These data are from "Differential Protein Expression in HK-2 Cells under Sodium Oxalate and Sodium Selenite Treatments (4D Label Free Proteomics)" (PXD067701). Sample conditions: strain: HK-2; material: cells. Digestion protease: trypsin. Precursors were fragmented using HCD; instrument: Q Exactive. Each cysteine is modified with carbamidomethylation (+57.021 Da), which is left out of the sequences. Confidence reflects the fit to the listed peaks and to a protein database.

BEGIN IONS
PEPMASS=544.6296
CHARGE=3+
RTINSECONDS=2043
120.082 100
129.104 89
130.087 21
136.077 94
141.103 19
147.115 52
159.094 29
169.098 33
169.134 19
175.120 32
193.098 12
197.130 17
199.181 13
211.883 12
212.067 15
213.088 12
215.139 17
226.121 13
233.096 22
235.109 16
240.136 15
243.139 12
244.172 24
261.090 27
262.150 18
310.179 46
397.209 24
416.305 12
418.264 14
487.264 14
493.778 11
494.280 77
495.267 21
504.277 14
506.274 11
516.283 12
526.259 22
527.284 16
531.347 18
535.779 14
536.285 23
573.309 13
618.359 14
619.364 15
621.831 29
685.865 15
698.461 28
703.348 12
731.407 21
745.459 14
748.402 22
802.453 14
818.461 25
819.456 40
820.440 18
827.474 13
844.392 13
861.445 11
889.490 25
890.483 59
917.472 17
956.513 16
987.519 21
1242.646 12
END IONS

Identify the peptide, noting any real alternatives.
FNKPDIDAWELRK
Confidence: confident

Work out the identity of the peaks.
imm F	120.082
y1-H2O	129.104
y1-NH3	130.087
y1	147.115
imm W	159.094
y3	416.305
b4	487.264
y9++	573.309
y10++	621.831
y11++	685.865
y5	731.407
y6	802.453
y7	917.472
y10	1242.646